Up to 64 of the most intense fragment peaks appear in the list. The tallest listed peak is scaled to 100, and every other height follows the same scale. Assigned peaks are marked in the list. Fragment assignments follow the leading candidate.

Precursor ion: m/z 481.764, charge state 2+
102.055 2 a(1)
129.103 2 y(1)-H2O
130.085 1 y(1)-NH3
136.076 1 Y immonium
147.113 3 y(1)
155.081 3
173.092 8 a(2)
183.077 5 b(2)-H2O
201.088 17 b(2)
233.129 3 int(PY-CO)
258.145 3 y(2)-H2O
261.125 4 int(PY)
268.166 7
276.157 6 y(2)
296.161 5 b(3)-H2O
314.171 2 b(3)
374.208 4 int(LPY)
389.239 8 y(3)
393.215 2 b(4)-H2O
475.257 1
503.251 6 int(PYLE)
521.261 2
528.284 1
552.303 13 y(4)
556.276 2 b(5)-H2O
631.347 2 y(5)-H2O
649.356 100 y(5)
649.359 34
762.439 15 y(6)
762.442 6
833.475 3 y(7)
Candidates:
#1 EALPYLEK	99%
Modified residues: none; Monoisotopic mass: 961.5120 Da; Cleavages seen: 7 of 7; Protein: Vitellogenin-1 (A0A1Z5LIL2); Species: Ornithodoros moubata; Observed mass: 961.513 Da; Order not fixed by the main ion series: none

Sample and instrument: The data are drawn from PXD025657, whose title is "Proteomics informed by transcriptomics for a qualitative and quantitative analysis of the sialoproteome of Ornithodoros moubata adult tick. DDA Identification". Sample: Ornithodoros moubata. Saliva of adult Ornithodoros moubata ticks was analysed separately for females and males to characterise the salivary proteome. Three biological replicate saliva pools per sex were run by label-free DDA LC-MS/MS. Saliva pooled per sample, in-solution trypsin digestion after DTT reduction and iodoacetamide alkylation; nanoLC C18 gradient 7-40% ACN over 45 min; TripleTOF 6600+ in DDA positive mode. Protein digestion was performed with trypsin. Acquisition was done on TripleTOF 6600.